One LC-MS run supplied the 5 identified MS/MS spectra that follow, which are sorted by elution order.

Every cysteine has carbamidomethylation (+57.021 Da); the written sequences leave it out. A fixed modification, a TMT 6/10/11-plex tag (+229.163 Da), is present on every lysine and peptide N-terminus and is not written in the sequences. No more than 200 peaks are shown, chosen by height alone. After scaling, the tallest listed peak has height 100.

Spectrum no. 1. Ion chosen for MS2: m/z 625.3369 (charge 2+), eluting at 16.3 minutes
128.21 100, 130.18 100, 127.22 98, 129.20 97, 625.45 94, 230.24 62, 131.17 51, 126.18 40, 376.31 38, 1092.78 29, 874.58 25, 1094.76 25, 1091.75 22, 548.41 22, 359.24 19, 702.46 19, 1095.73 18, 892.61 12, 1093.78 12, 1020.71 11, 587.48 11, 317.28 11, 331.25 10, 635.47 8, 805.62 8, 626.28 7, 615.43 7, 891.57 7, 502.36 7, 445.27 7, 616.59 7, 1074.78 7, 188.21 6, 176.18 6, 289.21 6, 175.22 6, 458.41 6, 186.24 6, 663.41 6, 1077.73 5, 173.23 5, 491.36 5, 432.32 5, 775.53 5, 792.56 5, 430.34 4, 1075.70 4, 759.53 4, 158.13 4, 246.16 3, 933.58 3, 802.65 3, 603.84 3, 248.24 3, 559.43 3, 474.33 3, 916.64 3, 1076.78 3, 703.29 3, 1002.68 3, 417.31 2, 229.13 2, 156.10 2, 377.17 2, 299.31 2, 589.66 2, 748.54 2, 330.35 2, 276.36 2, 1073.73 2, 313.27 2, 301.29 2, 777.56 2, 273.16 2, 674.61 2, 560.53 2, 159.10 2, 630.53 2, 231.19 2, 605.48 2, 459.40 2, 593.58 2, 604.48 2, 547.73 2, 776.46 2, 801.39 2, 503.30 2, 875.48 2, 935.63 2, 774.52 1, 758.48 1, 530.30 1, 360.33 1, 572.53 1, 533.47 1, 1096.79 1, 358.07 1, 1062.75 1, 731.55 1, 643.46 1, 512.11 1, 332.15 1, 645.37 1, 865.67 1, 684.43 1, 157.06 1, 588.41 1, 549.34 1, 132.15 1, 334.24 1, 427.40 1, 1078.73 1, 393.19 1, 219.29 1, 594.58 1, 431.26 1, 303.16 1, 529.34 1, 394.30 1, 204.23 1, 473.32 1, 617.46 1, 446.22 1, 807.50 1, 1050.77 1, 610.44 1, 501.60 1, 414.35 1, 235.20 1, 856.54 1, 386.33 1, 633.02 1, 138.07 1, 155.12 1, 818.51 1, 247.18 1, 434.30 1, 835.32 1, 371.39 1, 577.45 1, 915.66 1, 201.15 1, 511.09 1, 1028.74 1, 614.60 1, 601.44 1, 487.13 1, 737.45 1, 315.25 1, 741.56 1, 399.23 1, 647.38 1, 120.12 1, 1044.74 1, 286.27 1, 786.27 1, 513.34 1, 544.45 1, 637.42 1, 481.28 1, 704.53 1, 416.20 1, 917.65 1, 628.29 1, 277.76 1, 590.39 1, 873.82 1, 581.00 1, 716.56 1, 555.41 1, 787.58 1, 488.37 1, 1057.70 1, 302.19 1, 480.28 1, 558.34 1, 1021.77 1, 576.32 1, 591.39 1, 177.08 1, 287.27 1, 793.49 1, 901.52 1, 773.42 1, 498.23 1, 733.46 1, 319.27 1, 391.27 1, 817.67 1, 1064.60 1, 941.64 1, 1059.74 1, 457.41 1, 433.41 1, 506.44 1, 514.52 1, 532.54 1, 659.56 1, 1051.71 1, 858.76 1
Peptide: EVEDGDK
How sure: highly likely, 95%
Theoretical neutral mass: 1248.6603 Da
Intensity explained: 16%
Protein match: Cullin-4A (CUL4A, Q13619)
Measured neutral mass: 1248.659 Da
Residues the ladder does not order: none
Identified fragments: y1 = 376.31 | y2 = 491.36 | y3 = 548.41 | y4 = 663.41 | y5 = 792.56 | y6 = 891.57 | b1 = 359.24 | b2 = 458.41 | b3 = 587.48 | b4 = 702.46 | b5 = 759.53 | b6 = 874.58 | y2-NH3 = 474.33 | y4-H2O = 645.37 | y5-H2O = 774.52 | y5-NH3 = 775.53 | b4-H2O = 684.43 | a1 = 331.25 | a2 = 430.34 | a3 = 559.43 | b1 iso1 = 360.33 | y1 iso1 = 377.17 | b2 iso1 = 459.40 | y3 iso1 = 549.34 | b3 iso1 = 588.41 | b4 iso1 = 703.29 | y5-NH3 iso1 = 776.46 | y5 iso1 = 793.49 | b6 iso1 = 875.48

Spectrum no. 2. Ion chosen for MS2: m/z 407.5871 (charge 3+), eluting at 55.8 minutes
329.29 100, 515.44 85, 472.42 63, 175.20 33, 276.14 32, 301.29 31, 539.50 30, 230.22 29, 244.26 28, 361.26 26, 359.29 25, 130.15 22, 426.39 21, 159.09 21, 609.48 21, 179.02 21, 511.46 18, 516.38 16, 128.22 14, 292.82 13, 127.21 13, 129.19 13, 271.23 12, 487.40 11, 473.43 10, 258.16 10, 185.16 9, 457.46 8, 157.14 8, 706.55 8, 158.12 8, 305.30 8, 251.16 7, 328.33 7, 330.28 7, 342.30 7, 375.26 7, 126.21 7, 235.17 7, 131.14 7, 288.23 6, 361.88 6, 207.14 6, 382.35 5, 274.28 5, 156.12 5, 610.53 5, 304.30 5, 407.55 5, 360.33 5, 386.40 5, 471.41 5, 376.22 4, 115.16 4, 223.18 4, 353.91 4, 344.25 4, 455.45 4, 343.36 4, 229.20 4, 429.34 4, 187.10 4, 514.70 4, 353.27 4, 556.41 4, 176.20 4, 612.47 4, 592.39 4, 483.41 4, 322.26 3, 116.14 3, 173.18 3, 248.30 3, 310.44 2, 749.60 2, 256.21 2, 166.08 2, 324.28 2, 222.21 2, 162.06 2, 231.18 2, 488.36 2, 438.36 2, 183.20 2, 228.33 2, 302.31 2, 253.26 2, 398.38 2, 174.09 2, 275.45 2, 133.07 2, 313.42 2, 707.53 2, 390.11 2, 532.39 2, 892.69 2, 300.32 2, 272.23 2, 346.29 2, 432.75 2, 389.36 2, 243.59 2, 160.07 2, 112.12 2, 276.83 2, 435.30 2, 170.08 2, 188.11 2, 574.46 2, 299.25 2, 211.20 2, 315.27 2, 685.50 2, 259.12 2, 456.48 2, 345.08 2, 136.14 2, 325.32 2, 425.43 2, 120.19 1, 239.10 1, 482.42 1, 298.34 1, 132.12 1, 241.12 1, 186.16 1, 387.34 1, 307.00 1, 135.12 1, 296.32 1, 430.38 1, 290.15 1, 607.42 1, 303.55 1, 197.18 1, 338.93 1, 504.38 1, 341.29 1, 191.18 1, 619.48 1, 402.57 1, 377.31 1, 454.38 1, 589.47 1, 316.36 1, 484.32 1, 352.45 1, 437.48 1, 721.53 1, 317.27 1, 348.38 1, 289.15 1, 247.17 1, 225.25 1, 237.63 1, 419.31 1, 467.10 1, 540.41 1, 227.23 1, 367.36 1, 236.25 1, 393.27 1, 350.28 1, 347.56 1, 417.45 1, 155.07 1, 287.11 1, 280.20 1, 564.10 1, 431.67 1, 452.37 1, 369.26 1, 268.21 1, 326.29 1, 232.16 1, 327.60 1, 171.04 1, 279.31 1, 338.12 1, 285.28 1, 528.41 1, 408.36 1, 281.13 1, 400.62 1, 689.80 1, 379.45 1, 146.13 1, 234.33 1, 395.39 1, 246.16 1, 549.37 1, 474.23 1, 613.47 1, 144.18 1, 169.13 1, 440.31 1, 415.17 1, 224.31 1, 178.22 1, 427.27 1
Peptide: VWPHLALR
How sure: almost certain, 99%
Theoretical neutral mass: 1219.7393 Da
Intensity explained: 43%
Protein match: FAD-dependent oxidoreductase domain-containing protein 1 (FOXRED1, Q96CU9)
Measured neutral mass: 1219.739 Da
Residues the ladder does not order: none
Identified fragments: y1 = 175.20 | y2 = 288.23 | y3 = 359.29 | y4 = 472.42 | y5 = 609.48 | y5 2+ = 305.30 | y6 = 706.55 | b1 = 329.29 | b2 = 515.44 | b3 = 612.47 | b4 = 749.60 | b4 2+ = 375.26 | y1-H2O = 157.14 | y2-NH3 = 271.23 | y3-NH3 = 342.30 | a1 = 301.29 | a2 = 487.40 | imm W = 159.09 | y3 iso1 = 360.33 | y4 iso1 = 473.43 | b2 iso1 = 516.38 | y5 iso1 = 610.53 | b3 iso1 = 613.47 | y6 iso1 = 707.53

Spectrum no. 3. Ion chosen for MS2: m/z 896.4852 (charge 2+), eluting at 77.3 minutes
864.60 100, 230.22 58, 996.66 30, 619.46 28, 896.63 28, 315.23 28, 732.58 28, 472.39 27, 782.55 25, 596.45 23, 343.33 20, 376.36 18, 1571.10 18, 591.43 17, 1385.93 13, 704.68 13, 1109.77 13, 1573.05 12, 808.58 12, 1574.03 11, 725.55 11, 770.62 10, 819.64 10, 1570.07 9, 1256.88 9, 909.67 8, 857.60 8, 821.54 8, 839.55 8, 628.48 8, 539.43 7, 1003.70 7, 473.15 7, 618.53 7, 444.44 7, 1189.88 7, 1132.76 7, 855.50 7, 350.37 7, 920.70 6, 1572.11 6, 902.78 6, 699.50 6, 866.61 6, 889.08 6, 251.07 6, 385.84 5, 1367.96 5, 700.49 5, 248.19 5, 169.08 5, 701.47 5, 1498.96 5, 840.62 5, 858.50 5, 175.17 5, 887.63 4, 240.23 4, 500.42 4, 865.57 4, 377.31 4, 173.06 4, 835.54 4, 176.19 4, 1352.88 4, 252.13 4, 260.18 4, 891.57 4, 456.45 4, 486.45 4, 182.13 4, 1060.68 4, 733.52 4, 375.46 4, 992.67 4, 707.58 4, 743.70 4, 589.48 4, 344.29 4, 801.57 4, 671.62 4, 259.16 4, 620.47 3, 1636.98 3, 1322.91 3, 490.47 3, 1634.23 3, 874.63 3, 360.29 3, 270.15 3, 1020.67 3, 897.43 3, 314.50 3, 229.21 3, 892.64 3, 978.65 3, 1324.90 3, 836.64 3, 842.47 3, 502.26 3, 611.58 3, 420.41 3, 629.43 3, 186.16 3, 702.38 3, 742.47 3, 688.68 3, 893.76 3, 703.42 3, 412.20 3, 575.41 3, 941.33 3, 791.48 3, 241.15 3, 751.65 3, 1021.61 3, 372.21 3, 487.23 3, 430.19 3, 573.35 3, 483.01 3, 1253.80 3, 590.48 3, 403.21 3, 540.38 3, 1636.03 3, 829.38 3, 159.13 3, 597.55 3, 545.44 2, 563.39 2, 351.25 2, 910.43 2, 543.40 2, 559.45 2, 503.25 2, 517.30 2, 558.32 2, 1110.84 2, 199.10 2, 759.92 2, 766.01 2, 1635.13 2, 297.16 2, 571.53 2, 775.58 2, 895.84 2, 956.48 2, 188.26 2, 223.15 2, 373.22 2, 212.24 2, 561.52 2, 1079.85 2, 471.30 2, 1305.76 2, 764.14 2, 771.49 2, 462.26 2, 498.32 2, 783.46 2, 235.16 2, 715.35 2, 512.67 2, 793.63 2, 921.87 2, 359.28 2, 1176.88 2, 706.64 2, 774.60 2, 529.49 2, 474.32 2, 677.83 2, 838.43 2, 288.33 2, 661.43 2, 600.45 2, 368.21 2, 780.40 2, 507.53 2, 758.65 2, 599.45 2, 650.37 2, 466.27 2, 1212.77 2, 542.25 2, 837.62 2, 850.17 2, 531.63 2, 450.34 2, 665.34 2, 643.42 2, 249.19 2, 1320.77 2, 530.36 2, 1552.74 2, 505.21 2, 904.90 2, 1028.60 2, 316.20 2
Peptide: IEFISTM[Oxidation]EGYK
How sure: almost certain, 99%
Theoretical neutral mass: 1790.9530 Da
Intensity explained: 24%
Protein match: Gamma-glutamyl hydrolase (GGH, Q92820)
Measured neutral mass: 1790.956 Da
Residues the ladder does not order: M7-E8
Identified fragments: y1 = 376.36 | y2 = 539.43 | y3 = 596.45 | y7 = 1060.68 | y9 = 1320.77 | b1 = 343.33 | b2 = 472.39 | b3 = 619.46 | b4 = 732.58 | b5 = 819.64 | b6 = 920.70 | b9 = 1253.80 | y5-NH3 = 855.50 | b5-H2O = 801.57 | a1 = 315.23 | a2 = 444.44 | a3 = 591.43 | a4 = 704.68 | y4 or y10 2+ = 725.55 | y1 iso1 = 377.31 | y2 iso1 = 540.38 | y3 iso1 = 597.55 | b3 iso1 = 620.47 | b4 iso1 = 733.52 | b6 iso1 = 921.87

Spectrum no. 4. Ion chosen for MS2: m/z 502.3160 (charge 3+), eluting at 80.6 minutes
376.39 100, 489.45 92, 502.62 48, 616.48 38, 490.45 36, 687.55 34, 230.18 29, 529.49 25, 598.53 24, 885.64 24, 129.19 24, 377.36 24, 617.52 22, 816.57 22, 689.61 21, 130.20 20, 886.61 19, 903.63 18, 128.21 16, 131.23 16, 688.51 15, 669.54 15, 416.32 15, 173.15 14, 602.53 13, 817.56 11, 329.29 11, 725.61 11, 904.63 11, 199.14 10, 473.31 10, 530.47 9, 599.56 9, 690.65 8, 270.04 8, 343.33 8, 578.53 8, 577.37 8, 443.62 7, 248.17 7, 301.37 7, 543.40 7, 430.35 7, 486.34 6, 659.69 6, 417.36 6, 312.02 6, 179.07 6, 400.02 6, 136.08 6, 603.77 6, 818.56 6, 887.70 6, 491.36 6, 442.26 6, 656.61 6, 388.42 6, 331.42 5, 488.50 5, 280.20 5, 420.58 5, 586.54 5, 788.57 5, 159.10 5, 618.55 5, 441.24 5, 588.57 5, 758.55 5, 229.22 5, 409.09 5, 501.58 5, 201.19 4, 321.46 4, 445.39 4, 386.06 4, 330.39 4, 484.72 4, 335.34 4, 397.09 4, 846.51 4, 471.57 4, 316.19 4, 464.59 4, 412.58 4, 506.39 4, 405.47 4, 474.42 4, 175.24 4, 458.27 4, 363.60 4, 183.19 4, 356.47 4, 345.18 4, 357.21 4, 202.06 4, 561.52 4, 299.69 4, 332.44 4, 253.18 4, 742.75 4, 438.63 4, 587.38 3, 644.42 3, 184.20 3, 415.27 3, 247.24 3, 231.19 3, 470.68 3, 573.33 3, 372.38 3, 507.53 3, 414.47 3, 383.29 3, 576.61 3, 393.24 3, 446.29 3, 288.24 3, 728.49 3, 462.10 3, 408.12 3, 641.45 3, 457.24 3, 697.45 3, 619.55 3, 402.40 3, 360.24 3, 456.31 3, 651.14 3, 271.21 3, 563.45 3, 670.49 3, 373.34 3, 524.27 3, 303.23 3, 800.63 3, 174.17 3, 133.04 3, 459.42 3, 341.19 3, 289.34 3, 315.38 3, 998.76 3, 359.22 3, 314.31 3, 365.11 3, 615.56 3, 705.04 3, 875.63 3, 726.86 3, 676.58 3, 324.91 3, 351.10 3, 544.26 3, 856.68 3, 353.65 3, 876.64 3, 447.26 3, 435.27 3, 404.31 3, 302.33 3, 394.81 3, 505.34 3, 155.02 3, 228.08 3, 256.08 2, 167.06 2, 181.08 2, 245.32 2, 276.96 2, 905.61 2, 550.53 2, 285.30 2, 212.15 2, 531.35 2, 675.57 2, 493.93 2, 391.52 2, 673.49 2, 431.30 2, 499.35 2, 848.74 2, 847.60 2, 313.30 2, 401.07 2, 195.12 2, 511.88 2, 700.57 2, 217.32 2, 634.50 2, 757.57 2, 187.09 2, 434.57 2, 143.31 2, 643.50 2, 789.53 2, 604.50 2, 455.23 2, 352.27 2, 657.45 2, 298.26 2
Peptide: VSLSAESLLK
How sure: almost certain, 99%
Theoretical neutral mass: 1503.9278 Da
Intensity explained: 39%
Protein match: ETS-related transcription factor Elf-2 (ELF2, Q15723)
Measured neutral mass: 1503.926 Da
Residues the ladder does not order: none
Identified fragments: y1 = 376.39 | y2 = 489.45 | y3 = 602.53 | y4 = 689.61 | b1 = 329.29 | b2 = 416.32 | b3 = 529.49 | b4 = 616.48 | b5 = 687.55 | b6 = 816.57 | b7 = 903.63 | b4-H2O = 598.53 | b5-H2O = 669.54 | y1 iso1 = 377.36 | y2 iso1 = 490.45 | b3 iso1 = 530.47 | b4-H2O iso1 = 599.56 | b5-H2O iso1 = 670.49 | b5 iso1 = 688.51 | y4 iso1 = 690.65 | b6 iso1 = 817.56 | b7 iso1 = 904.63

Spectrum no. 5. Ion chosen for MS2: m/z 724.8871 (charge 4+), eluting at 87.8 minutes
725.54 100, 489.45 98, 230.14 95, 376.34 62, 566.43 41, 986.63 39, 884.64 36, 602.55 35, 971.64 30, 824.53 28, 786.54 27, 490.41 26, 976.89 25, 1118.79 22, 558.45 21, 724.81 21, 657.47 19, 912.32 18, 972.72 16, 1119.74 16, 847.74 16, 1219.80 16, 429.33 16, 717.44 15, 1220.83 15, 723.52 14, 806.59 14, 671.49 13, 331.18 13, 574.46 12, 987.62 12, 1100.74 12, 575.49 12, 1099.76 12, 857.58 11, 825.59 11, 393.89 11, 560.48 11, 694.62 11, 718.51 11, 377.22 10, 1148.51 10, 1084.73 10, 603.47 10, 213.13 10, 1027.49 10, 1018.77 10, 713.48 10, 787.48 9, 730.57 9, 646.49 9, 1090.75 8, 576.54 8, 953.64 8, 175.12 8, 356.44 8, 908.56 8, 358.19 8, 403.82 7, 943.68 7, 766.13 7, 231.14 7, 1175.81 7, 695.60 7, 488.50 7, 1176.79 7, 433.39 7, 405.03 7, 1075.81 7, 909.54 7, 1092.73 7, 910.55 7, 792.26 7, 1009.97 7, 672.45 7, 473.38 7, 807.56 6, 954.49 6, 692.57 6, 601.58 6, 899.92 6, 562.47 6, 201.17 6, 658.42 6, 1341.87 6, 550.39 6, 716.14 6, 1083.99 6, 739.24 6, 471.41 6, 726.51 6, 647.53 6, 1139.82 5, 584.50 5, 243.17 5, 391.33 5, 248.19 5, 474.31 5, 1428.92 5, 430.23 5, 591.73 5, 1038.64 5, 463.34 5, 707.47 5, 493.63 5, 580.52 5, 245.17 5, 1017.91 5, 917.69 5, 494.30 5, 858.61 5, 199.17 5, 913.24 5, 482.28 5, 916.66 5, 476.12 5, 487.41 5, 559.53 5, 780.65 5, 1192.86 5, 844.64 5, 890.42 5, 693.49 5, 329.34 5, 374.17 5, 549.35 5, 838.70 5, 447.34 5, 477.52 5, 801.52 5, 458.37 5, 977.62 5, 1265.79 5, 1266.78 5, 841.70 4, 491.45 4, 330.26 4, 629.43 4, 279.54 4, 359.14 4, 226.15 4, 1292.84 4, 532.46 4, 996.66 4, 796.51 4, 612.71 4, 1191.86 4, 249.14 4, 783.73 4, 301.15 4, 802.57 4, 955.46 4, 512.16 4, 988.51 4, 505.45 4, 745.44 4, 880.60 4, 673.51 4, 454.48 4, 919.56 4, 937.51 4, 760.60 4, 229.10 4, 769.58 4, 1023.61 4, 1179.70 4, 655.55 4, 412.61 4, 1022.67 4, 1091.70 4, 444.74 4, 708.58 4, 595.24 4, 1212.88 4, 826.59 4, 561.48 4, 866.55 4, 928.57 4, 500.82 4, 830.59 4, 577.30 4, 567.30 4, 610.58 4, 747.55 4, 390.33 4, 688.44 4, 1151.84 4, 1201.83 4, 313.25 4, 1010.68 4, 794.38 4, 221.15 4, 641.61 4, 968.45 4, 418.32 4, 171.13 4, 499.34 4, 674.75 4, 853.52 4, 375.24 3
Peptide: AQEVEAELLESHQEETNQLLK
How sure: almost certain, 99%
Theoretical neutral mass: 2895.5231 Da
Intensity explained: 29%
Protein match: Golgin subfamily A member 4 (GOLGA4, Q13439)
Measured neutral mass: 2895.519 Da
Residues the ladder does not order: A1-Q2, L9-E10, H12-Q13
Identified fragments: y1 = 376.34 | y2 = 489.45 | y3 = 602.55 | y4 = 730.57 | y5 = 844.64 | b2 = 429.33 | b3 = 558.45 | b4 = 657.47 | b5 = 786.54 | b6 = 857.58 | b7 = 986.63 | b8 = 1099.76 | b10 = 1341.87 | b10 2+ = 671.49 | b11 = 1428.92 | b13 2+ = 847.74 | b14 2+ = 912.32 | b15 2+ = 976.89 | b16 2+ = 1027.49 | b18 2+ = 1148.51 | y4-NH3 = 713.48 | y1 iso1 = 377.22 | b2 iso1 = 430.23 | y2 iso1 = 490.41 | b3 iso1 = 559.53 | y3 iso1 = 603.47 | b4 iso1 = 658.42 | b5 iso1 = 787.48 | b6 iso1 = 858.61 | b7 iso1 = 987.62

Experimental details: Taxon: Homo sapiens. Digestion was done with trypsin. Instrument and fragmentation method: Orbitrap Fusion, HCD. Fragment tolerance: 0.5 m/z.